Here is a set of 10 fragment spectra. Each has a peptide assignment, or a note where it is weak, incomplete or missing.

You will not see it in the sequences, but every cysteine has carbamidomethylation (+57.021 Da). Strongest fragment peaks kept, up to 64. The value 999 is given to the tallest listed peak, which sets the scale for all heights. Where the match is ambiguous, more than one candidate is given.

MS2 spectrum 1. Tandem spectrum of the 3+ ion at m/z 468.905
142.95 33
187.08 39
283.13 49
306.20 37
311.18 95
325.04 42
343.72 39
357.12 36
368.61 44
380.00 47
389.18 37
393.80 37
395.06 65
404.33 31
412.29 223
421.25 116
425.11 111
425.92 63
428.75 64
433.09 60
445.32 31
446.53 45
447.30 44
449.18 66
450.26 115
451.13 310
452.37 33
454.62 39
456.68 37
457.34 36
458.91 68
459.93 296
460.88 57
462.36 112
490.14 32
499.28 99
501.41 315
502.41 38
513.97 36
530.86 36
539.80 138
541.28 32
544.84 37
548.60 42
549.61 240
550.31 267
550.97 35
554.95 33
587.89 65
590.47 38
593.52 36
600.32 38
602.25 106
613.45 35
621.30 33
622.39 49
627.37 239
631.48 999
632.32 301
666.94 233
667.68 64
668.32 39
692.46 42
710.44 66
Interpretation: AAYPHFVDNLEK as its M+1 isotope, 0.99
Taxon: Ceratopteris richardii
Order not shown by the fragments: H5-D8, L10-K12
Matched peaks:
306.20: b3
389.18: y3
421.25: y10+++
451.13: b8++
499.28: b9-H2O++
501.41: y8++
549.61: y9++
631.48: y10++
666.94: y11++

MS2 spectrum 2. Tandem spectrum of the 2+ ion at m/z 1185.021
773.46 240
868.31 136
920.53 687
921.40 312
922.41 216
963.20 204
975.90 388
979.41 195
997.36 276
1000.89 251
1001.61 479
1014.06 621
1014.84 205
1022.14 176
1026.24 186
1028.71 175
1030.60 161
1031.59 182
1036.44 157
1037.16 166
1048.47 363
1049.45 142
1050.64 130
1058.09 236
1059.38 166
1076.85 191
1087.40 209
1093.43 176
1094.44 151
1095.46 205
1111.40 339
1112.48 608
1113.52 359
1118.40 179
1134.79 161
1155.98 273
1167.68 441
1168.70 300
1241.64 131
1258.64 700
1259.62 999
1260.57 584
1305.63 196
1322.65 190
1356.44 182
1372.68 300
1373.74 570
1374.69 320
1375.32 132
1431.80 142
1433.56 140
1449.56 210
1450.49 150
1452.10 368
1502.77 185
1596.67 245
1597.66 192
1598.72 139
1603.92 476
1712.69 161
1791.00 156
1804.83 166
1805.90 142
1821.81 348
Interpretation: SGFEGAW(+31.99)TENPLQFDNSYFK, 0.35
Matched peaks:
773.46: y6
868.31: b8
920.53: y7
921.40: y7 13C
979.41: b9-H2O
997.36: b9
1048.47: y8
1049.45: y8 13C
1093.43: b10-H2O
1111.40: b10
1241.64: y10-NH3
1258.64: y10
1372.68: y11
1449.56: b13
1450.49: b13 13C
1596.67: b14
1597.66: b14 13C

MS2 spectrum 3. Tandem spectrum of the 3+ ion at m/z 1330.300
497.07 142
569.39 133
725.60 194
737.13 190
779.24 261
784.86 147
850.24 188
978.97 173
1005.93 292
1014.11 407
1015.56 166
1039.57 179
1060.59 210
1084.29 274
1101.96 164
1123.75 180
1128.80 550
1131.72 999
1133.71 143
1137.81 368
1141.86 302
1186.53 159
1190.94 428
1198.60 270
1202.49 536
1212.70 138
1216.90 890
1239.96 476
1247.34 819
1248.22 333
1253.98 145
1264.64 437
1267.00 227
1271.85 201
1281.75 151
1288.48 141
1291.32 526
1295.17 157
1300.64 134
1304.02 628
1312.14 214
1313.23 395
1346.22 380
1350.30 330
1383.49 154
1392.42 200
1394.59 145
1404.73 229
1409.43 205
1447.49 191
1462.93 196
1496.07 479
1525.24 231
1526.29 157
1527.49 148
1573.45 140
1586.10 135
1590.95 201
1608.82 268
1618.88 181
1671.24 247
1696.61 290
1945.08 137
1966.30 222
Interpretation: AYYTNLQDNEGLLLSDQELTSDSNTAPLAAAYAGNQR as its M+1 isotope, 0.55
Matched peaks:
779.24: y7
850.24: y8
1131.72: y11
1141.86: b20++
1190.94: y23++
1202.49: y12
1212.70: b10
1247.34: y24++
1304.02: y25++
1525.24: b28-H2O++
1590.95: b14-H2O
1608.82: b14

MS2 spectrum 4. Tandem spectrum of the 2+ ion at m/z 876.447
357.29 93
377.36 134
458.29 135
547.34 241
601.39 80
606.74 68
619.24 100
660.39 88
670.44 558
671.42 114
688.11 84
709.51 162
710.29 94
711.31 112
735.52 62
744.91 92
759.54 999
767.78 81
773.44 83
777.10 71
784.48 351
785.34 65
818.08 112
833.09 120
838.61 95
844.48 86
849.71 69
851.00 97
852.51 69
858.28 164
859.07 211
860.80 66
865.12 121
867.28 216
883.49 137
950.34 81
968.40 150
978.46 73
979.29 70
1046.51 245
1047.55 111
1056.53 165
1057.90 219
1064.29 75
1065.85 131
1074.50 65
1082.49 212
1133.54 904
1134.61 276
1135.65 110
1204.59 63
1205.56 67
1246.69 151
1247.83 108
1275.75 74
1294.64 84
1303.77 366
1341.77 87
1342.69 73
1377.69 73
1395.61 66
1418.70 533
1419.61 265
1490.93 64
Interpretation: YAVN(+0.98)GISYVNPDTPLK, 0.98
Order not shown by the fragments: Y1-A2, P11-D12, P14-K16
Matched peaks:
357.29: y3
458.29: y4
601.39: b6-H2O
619.24: b6
670.44: y6
671.42: y6 13C
759.54: y14++
784.48: y7
785.34: y7 13C
852.51: b8-NH3
867.28: parent-H2O++
883.49: y8
968.40: b9
1046.51: y9
1047.55: y9 13C
1082.49: b10
1133.54: y10
1134.61: y10 13C
1246.69: y11
1247.83: y11 13C
1294.64: b12
1303.77: y12
1377.69: b13-H2O
1395.61: b13
1418.70: y13
1419.61: y13 13C

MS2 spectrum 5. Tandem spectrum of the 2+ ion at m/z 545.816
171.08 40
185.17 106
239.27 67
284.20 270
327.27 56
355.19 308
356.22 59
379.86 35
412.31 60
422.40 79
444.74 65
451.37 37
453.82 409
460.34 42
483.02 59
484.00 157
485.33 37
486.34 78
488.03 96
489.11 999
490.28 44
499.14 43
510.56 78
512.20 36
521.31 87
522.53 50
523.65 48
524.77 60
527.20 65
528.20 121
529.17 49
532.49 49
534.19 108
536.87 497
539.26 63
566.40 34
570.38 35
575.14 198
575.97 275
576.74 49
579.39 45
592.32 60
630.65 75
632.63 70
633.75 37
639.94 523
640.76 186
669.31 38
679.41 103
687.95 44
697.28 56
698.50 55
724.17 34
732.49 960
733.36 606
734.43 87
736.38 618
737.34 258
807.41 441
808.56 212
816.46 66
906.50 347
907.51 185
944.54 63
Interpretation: ALVAGSAVFGAK, 0.99
Order not shown by the fragments: A1-L2, G10-A11
Matched peaks:
185.17: b2
284.20: b3
327.27: a4
355.19: b4
356.22: b4 13C
412.31: b5
453.82: y10++
521.31: y5
536.87: parent-H2O++
570.38: b7
592.32: y6
669.31: b8
679.41: y7
736.38: y8
737.34: y8 13C
807.41: y9
808.56: y9 13C
816.46: b9
906.50: y10
907.51: y10 13C
944.54: b11

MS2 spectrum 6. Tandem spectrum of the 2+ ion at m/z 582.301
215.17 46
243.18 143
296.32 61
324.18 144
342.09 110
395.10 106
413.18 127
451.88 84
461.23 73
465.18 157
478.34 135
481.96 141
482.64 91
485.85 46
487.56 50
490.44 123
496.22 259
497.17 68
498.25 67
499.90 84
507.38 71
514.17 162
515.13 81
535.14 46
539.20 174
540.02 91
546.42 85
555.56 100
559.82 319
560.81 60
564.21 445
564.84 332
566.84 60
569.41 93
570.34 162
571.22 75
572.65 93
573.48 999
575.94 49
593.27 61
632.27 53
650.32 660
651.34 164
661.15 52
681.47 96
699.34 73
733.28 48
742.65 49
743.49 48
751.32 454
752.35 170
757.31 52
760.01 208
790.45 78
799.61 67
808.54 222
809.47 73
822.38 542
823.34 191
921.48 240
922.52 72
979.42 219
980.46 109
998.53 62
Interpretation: ELVATGKPDSF, 0.99
Taxon: Ceratopteris richardii
Order not shown by the fragments: E1-L2, P8-S10
Matched peaks:
215.17: a2
243.18: b2
324.18: b3-H2O
342.09: b3
413.18: b4
461.23: y9++
465.18: y4
496.22: b5-H2O
497.17: b5-H2O 13C
499.90: b10++
514.17: b5
573.48: parent-H2O++
593.27: y5
632.27: y6-H2O
650.32: y6
651.34: y6 13C
681.47: b7-H2O
699.34: b7
733.28: y7-H2O
751.32: y7
752.35: y7 13C
822.38: y8
823.34: y8 13C
921.48: y9
922.52: y9 13C
998.53: b10

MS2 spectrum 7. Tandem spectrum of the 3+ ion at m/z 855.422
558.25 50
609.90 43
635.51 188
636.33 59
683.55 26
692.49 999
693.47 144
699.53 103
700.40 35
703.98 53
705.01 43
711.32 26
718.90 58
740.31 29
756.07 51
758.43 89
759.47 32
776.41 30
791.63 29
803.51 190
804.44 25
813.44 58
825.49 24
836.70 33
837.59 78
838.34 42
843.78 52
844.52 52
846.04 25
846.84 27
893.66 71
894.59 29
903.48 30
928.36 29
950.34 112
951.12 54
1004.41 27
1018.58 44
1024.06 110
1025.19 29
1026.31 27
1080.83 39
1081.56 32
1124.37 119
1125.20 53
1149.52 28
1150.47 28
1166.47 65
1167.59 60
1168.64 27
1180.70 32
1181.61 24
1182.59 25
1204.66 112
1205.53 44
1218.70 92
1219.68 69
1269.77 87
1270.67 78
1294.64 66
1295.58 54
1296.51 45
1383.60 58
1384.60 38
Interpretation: GVCSNFLCDLKPGEEVSITGPVGK as its M+1 isotope, 0.80; else GVCSN(+0.98)FLCDLKPGEEVSITGPVGK, 0.05
Taxon: Ceratopteris richardii
Matched peaks under the best match:
635.51: y13++
699.53: y14++
756.07: y15++
758.43: y8
759.47: y8 13C
803.51: y22+++
813.44: y16++
893.66: y17++
903.48: b16++
950.34: y18++
1124.37: y21++
1149.52: b10-NH3
1166.47: b10
1167.59: b10 13C
1180.70: b22++
1269.77: y13
1270.67: y13 13C
1294.64: b11
1295.58: b11 13C

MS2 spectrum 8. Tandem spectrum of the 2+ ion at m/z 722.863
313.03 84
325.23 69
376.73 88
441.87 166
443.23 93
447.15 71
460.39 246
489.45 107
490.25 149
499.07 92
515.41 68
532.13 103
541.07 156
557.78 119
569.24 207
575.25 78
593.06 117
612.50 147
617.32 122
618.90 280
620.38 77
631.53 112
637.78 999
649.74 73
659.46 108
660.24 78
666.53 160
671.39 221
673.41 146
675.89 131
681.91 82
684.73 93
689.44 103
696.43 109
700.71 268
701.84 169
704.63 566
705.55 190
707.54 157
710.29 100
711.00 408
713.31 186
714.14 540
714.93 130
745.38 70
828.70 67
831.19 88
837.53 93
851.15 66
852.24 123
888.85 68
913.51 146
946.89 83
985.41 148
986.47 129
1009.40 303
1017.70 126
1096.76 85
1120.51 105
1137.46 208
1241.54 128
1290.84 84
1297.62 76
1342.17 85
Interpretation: IGHQGTLYDQQGK, 0.99
Taxon: Ceratopteris richardii
Order not shown by the fragments: G5-Y8
Matched peaks:
569.24: y10++
575.25: y5
637.78: y11++
649.74: b12++
666.53: y12++
714.14: parent-H2O++
985.41: b9
1009.40: y9
1120.51: y10-NH3
1137.46: y10
1241.54: b11

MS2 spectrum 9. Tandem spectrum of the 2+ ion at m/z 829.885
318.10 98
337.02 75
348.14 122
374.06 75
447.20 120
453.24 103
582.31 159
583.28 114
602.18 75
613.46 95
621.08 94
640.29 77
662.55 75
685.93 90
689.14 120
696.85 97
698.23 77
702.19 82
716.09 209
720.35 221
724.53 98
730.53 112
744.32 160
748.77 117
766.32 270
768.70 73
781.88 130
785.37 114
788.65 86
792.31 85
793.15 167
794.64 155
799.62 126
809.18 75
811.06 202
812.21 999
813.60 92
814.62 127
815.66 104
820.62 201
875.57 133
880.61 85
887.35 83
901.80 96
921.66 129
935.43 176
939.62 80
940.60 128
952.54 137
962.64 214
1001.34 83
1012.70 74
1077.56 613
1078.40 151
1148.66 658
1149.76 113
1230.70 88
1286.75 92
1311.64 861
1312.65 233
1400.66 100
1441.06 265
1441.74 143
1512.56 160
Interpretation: M(+15.99)AEYADELW(+31.99)ELLK, 0.85
Taxon: Ceratopteris richardii
Order not shown by the fragments: M1-E3, E7-L8, W9-L12
Matched peaks:
348.14: b3
582.31: b5
720.35: y5
809.18: b7-NH3
962.64: y7
1077.56: y8
1078.40: y8 13C
1148.66: y9
1149.76: y9 13C
1311.64: y10
1312.65: y10 13C
1512.56: b12

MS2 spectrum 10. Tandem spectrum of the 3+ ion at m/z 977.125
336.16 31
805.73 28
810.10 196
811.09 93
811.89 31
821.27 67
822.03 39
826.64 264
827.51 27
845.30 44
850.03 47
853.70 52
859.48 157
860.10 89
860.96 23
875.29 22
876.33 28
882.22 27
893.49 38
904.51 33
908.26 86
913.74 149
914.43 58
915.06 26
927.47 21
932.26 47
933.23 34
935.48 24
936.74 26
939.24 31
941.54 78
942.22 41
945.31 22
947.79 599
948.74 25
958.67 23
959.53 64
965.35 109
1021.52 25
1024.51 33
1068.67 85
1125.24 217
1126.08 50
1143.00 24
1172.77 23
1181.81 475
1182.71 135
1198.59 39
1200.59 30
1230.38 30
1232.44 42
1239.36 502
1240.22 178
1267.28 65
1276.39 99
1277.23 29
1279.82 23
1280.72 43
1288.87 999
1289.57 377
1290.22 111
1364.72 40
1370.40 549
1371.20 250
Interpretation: SYQPQEHGLSANDLNDHTQIIDVYTA, 0.90
Taxon: Ceratopteris richardii
Order not shown by the fragments: S1-Q3, P4-G8, L9-A11, N12-Q19
Matched peaks:
336.16: y3-H2O
826.64: b22+++
859.48: b23+++
904.51: y8-H2O
913.74: b24+++
927.47: b8
947.79: b25+++
1068.67: b19++
1125.24: b20++
1181.81: b21++
1198.59: b11
1239.36: b22++
1276.39: y23++
1288.87: b23++
1370.40: b24++

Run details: The sample analysed here came from Ceratopteris richardii. Enzyme: trypsin. These spectra were measured on Orbitrap Fusion. Fragment tolerance: 0.5 m/z.